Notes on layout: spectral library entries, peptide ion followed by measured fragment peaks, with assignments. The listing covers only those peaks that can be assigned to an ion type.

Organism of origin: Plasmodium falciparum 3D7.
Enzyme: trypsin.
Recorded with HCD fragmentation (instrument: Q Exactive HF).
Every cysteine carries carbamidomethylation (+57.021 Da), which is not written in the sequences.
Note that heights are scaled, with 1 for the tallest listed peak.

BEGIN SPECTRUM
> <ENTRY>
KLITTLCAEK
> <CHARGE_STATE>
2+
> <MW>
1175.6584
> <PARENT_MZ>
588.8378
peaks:
    84.045, 0.17 [Imm-E-H2O]
    84.081, 0.87 [Imm-K-NH3]
    86.097, 0.84 [Imm-L/I]
    102.055, 0.16 [Imm-E]
    129.102, 1.00 [y1-H2O]
    130.086, 0.23 [y1-NH3]
    147.112, 0.32 [y1]
    507.225, 0.11 [y4]
    822.398, 0.15 [y7]
    935.487, 0.18 [y8]
    1048.557, 0.08 [y9]
END SPECTRUM
P(correct): 0.99